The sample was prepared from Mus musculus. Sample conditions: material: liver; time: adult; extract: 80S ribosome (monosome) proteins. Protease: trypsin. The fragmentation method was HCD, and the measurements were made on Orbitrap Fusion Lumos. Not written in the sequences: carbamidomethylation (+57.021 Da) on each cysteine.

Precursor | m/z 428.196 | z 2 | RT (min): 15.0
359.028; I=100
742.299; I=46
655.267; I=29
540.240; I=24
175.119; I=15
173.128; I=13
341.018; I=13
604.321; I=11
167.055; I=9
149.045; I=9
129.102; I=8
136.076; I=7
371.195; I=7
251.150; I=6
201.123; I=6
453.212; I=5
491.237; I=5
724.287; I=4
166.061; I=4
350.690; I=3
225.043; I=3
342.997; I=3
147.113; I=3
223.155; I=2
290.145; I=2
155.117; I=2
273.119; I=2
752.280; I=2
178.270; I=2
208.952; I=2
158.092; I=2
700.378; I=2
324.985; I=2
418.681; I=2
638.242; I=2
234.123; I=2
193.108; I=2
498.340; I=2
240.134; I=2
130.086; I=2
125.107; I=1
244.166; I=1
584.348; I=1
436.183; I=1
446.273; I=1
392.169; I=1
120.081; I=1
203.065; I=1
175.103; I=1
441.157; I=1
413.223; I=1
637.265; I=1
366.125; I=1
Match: LSDSYDR
Confidence: confident, 99%
Alternative assignments: n/a
Modifications: none
Elemental formula: C35H54N10O15
Calculated monoisotopic mass: 854.3770 Da
Measured neutral mass: 854.377 Da
Identified fragments:
| m/z | ion |
|---|---|
| 136.076 | imm(Y) |
| 158.092 | y1-NH3 |
| 173.128 | a2 |
| 175.119 | y1 |
| 201.123 | b2 |
| 203.065 | int. SD |
| 273.119 | y2-NH3 |
| 290.145 | y2 |
| 436.183 | y3-NH3 |
| 453.212 | y3 |
| 540.240 | y4 |
| 638.242 | y5-NH3 |
| 655.267 | y5 |
| 724.287 | y6-H2O |
| 742.299 | y6 |